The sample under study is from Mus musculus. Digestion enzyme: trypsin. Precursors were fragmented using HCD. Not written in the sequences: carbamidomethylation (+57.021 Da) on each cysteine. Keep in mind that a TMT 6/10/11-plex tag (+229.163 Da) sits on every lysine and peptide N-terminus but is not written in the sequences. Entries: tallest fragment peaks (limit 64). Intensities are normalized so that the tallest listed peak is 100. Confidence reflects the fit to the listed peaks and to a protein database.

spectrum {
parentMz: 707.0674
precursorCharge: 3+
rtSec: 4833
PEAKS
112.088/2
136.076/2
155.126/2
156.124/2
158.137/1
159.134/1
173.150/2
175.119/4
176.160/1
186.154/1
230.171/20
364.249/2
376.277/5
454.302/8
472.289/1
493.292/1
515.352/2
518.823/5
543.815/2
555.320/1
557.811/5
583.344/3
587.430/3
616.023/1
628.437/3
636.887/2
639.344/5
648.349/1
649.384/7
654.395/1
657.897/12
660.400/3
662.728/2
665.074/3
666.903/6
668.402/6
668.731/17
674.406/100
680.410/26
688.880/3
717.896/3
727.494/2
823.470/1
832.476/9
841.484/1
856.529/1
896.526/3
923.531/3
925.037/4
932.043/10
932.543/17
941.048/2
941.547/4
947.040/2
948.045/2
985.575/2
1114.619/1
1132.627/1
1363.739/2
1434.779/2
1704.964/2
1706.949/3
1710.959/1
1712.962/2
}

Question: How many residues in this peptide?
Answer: 11 amino acid residues.

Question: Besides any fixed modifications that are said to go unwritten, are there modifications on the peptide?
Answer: Yes, list phosphorylation on S3.

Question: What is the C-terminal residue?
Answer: K, lysine.

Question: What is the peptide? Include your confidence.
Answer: KAS[Phospho]EEEYVIRK
Estimated confidence: very high, 99%

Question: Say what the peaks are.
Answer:
376.277 y1
454.302 y5++
518.823 y6++
583.344 y7++
587.430 b1
515.352 y2-NH3
628.437 y3-NH3
1363.739 y9-H3PO4
1434.779 y10-H3PO4
717.896 y10-H3PO4++
727.494 b3-H3PO4
364.249 b3-H3PO4++
856.529 b4-H3PO4
985.575 b5-H3PO4
493.292 b5-H3PO4++
1114.619 b6-H3PO4
557.811 b6-H3PO4++
639.344 b7-H3PO4++
688.880 b8-H3PO4++
823.470 b10-H3PO4++
674.406 precursor-H3PO4+++
112.088 R-NH3 immonium
136.076 Y immonium
230.171 whole tag